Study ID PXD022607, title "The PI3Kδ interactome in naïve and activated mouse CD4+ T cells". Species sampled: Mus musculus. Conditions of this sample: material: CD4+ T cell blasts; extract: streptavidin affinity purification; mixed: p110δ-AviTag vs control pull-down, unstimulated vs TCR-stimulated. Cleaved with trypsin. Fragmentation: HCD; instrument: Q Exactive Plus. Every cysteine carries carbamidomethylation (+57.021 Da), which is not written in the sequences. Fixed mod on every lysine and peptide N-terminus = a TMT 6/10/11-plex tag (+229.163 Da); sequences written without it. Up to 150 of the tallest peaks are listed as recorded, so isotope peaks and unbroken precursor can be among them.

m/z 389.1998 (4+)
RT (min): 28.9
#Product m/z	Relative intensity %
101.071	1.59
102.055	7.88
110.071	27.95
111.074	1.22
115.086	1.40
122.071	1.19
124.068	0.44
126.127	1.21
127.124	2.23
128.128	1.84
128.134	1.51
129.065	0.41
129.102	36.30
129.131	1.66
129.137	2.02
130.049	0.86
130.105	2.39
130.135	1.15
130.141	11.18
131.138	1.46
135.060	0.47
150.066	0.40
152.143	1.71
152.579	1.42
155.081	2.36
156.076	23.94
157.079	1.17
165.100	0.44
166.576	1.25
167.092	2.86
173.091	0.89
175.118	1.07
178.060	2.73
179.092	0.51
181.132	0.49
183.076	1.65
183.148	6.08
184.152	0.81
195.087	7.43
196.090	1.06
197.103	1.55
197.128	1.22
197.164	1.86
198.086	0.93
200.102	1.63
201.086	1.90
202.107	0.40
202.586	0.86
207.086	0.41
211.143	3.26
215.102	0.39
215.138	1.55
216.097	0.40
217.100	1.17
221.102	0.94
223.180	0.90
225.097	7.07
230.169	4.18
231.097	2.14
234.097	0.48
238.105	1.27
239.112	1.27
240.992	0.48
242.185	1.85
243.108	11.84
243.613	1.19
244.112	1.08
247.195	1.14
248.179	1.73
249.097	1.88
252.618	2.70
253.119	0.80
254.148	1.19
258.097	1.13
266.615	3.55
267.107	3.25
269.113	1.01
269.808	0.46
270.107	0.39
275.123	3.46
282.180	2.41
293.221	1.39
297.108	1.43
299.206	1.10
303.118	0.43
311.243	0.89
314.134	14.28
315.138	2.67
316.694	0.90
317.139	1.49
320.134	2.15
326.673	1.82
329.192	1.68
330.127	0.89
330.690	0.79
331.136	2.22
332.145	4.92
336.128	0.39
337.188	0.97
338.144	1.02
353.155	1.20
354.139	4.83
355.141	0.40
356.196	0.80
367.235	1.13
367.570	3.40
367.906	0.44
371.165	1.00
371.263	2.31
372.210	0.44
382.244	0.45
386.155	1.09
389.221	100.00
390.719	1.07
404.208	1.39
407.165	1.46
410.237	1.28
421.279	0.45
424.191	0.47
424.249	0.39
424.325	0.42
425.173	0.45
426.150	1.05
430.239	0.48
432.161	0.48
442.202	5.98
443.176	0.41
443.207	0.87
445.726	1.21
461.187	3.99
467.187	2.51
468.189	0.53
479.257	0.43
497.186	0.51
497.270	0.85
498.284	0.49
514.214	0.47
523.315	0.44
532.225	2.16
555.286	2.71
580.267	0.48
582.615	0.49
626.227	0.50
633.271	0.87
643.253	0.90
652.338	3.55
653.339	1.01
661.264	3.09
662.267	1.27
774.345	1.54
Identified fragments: imm. H (110.071) | imm. H M+1 (111.074) | reporter (126.127) | reporter (127.124) | reporter (128.128) | reporter (128.134) | reporter (129.131) | reporter (129.137) | reporter (130.135) | reporter (130.141) | reporter (131.138) | y3++ (165.100) | y1 (175.118) | tag ion (230.169) | b5+++ (269.808) | y3 (329.192) | b4++ (330.690) | b5++ (404.208) | b2 (424.249) | y4 (430.239) | b3 (523.315)
Candidate: HGVHM[Oxidation]M[Oxidation]VATPGR - probable
Elemental formula: C62[13C]4H109N20[15N]O18S2
Monoisotopic mass: 1552.7805 Da
Backbone bonds with an ion: 7 of 11
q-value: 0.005
Protein: Probable ATP-dependent RNA helicase DDX41 (Ddx41, Q91VN6)
Protein positions: 312-323
Measured neutral mass: 1552.770 Da